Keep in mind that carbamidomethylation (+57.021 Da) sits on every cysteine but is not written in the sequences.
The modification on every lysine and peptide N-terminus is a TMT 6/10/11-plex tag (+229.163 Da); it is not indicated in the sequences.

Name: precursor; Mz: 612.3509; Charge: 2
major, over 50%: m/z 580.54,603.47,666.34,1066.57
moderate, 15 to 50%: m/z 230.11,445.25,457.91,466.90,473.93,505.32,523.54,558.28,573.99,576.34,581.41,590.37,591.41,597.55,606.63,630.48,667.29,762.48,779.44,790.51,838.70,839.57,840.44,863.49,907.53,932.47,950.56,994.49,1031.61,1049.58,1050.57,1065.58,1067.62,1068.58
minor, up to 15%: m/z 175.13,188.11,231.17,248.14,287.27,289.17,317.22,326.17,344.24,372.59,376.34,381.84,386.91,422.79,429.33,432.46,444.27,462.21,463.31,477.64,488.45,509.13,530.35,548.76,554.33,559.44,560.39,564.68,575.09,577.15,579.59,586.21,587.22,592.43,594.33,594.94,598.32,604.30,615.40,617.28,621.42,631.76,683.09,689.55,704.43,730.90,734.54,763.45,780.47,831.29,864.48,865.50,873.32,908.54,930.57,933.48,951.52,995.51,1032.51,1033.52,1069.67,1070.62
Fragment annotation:
mz,ion
175.13,y1
462.21,y4
666.34,y6
779.44,y7
907.53,y8
317.22,b1
445.25,b2
558.28,b3
615.40,b4
762.48,b5
863.49,b6
950.56,b7
1049.58,b8
344.24,y3-NH3
444.27,y4-H2O
932.47,b7-H2O
1031.61,b8-H2O
289.17,a1
530.35,a3
603.47,p-H2O++
559.44,b3 isotope
667.29,y6 isotope
763.45,b5 isotope
780.47,y7 isotope
864.48,b6 isotope
908.54,y8 isotope
951.52,b7 isotope
1050.57,b8 isotope
Peptide: SQLGFTSVR
Match probability: 99%
Modifications: only the fixed ones; Elemental formula: C51[13C]4H91N14[15N]O16; Calculated monoisotopic mass: 1222.6873 Da; Mass error: -0.0 ppm; Matched intensity: 36%; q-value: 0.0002; Protein match: Low-density lipoprotein receptor-related protein 12 (LRP12, Q9Y561); Residues: 584-592; Protein's organism: Homo sapiens; Observed mass: 1222.687 Da; Order not shown by the fragments: none

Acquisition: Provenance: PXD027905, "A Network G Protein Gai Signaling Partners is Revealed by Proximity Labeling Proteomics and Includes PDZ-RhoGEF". Organism of origin: Homo sapiens. Protease: trypsin. MS/MS on Orbitrap Fusion, fragmentation by CID. MS2 resolution: low (0.5 m/z tolerance).